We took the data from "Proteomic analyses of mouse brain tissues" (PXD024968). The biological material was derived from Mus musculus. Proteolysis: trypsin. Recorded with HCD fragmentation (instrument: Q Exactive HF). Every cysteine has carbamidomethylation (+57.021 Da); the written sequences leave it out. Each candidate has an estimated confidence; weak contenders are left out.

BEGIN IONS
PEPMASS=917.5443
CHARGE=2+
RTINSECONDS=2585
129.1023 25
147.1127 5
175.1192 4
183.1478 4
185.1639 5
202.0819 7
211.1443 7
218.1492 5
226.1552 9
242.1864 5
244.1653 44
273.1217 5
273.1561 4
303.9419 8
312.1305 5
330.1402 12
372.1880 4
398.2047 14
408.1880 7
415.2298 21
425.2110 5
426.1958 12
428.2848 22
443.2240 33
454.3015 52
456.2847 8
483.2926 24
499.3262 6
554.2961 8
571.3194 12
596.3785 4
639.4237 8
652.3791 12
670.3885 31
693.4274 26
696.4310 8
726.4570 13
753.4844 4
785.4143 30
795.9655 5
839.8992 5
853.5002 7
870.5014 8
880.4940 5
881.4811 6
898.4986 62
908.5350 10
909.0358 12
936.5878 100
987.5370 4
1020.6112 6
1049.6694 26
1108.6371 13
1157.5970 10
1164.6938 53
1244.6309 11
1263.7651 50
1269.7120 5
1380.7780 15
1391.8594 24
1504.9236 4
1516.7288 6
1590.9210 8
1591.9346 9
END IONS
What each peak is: y1-H2O (129.1023); y1 (147.1127); internal-IP-CO (183.1478); internal-SN (202.0819); internal-IP (211.1443); y2-H2O (226.1552); internal-LK (242.1864); y2 (244.1653); internal-SGK (273.1561); b4-H2O (312.1305); b4 (330.1402); internal-GSNL (372.1880); a5 (415.2298); b5-H2O (425.2110); b5-NH3 (426.1958); b5 (443.2240); y4 (454.3015); internal-LKVD (456.2847); internal-PISGK (483.2926); b6-NH3 (554.2961); b6 (571.3194); y6 (639.4237); b7-H2O (652.3791); b7 (670.3885); y13(2+) (696.4310); y7 (726.4570); b8 (785.4143); b16(2+) (795.9655); a9 (870.5014); b9-H2O (880.4940); b9 (898.4986); p-H2O(2+) (908.5350); p-NH3(2+) (909.0358); y9 (936.5878); y10 (1049.6694); b11 (1108.6371); y11 (1164.6938); y12 (1263.7651); b14 (1380.7780); y13 (1391.8594); b16 (1590.9210); b16 M+1 (1591.9346)
Top hit: AGSNLKVDIPISGKPLPK (confident, 99%)
Modifications: none | Formula: C83H144N22O24 | Monoisotopic mass: 1833.0724 Da | Precursor mass error: +0.9 ppm | Explained intensity: 82% | Cleavages seen: 11 of 17 | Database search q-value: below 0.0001 | Source protein: Titin (Ttn, A2ASS6) | Observed mass: 1833.074 Da